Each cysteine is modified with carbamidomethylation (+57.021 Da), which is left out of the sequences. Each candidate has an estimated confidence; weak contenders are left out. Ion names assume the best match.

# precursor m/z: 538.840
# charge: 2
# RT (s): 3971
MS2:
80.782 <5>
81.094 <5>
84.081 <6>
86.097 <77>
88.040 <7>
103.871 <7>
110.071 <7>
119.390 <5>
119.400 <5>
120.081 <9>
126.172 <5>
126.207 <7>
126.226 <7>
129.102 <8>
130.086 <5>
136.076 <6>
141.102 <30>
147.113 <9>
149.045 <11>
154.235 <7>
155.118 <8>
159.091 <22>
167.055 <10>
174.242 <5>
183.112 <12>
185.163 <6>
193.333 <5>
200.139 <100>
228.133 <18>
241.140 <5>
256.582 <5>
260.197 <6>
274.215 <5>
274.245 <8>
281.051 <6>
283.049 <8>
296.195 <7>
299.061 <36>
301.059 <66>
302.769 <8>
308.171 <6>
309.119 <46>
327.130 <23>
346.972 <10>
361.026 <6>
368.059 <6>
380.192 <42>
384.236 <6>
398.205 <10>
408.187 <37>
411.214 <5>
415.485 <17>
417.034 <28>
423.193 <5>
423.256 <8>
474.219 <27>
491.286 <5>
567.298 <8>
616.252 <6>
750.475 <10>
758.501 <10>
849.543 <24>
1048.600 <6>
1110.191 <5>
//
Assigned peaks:
  147.11 y1
  260.20 y2
  423.26 y3
  750.48 y6
  849.54 y7
  228.13 b2
  129.10 y1-H2O
  130.09 y1-NH3
  200.14 a2
  491.29 internal-TLLY
  84.08 imm. K-NH3
  86.10 imm. L/I
  136.08 imm. Y
Top hit: NIVTLLYIK [0.99]
Modifications: none
Molecular formula: C52H89N11O13
Cleavages seen: 5 of 8
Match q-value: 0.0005
Neutral mass: 1075.665 Da
Order taken from the database: N1-I2, T4-L6

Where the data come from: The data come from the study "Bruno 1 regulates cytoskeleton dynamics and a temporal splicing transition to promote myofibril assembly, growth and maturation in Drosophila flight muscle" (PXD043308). Material from Drosophila melanogaster was analysed. Sample conditions: material: flight muscle. The digesting enzyme was trypsin. The mass spectrometer used was Q Exactive HF, with HCD as the fragmentation method.